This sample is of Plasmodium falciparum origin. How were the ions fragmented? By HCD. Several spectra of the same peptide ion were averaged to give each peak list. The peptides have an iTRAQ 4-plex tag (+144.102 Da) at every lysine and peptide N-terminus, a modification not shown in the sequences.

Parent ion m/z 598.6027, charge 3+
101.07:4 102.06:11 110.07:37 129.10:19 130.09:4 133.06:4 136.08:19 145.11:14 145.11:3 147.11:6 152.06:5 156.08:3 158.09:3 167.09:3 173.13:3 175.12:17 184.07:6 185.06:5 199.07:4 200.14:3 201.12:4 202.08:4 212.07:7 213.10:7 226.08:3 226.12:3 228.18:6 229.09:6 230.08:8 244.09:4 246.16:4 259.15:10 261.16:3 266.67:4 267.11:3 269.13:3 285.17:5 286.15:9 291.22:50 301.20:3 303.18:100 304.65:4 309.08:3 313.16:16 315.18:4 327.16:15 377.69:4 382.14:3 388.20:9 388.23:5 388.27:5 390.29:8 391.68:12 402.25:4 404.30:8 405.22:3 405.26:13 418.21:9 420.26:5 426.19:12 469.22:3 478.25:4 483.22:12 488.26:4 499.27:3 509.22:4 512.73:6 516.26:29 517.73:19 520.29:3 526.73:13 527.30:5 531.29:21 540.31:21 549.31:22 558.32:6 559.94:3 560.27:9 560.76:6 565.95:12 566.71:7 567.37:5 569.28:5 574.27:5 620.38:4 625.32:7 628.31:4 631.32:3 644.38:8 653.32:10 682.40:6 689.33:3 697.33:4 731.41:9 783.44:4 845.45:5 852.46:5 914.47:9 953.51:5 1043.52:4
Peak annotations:
175.12 y1 +R
303.18 y2 +Q
418.21 y3 +D
531.29 y4 +I
644.38 y5 +I
731.41 y6 +S
845.45 y7 +N
259.15 b1 +N
388.20 b2 +E
516.26 b3 +Q
653.32 b4 +H
327.16 b4²⁺
391.68 b5²⁺ +E
158.09 y1-NH3
285.17 y2-H2O
286.15 y2-NH3
914.47 y8-H3PO4
1043.52 y9-H3PO4
426.19 b6-H3PO4²⁺
483.22 b7-H3PO4²⁺
526.73 b8-H3PO4²⁺
566.71 b8-H2O²⁺
697.33 b11-H3PO4²⁺
488.26 a3
625.32 a4
565.95 precursor-H3PO4³⁺
173.13 int(SI-CO)
184.07 int(NS-H2O)
201.12 int(SI)
202.08 int(NS)
244.09 int(DQ)
267.11 int(HE)
101.07 immonium Q
102.06 immonium E
110.07 immonium H
145.11 intact tag
Peptide: NEQHES[+79.9663]NSIIDQR, probability 0.99
Modifications: phosphorylation on S6
Chemical formula: C66[13C]3H113N23[15N]O30P
Calculated mass: 1792.7863 Da
Matched intensity: 51%
Bond coverage: 12 of 12
Order not fixed by the main ion series: none